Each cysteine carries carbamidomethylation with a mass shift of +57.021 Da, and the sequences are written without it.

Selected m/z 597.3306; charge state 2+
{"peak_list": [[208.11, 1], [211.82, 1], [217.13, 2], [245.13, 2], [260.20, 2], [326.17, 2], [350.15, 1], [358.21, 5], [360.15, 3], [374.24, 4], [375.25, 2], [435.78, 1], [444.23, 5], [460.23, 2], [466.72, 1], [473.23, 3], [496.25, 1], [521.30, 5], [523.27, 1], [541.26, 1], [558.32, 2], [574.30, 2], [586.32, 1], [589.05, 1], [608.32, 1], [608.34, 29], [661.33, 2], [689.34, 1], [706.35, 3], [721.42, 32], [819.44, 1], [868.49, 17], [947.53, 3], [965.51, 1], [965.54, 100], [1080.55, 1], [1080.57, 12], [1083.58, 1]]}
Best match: IDPFISFNLK - confident, 99%
Modifications: none | Formula: C58H88N12O15 | Monoisotopic mass: 1192.6492 Da | Error: -2.1 ppm | Intensity explained: 88% | Cleavages seen: 8 of 9 | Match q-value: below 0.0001 | Neutral mass: 1192.647 Da | Order taken from the database: L9-K10
Peak labels: int(PF-CO) 217.13; int(PF) 245.13; y2+ 260.20; b3+ 326.17; int(PFI) 358.21; int(DPF) 360.15; y3+ 374.24; b4+ 473.23; y4+ 521.30; a5+ 558.32; b5+ 586.32; y5+ 608.34; int(PFISFN) 706.35; y6+ 721.42; y7+ 868.49; y8-H2O+ 947.53; y8+ 965.54; y9+ 1080.57

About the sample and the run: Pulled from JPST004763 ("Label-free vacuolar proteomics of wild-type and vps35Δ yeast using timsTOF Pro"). The analysed material came from Saccharomyces cerevisiae. Conditions of this sample: strain: BY4741; material: isolated vacuoles; genotype: vps35 deletion; time: stationary phase. Proteolytic enzyme: trypsin. Data acquired on timsTOF Pro.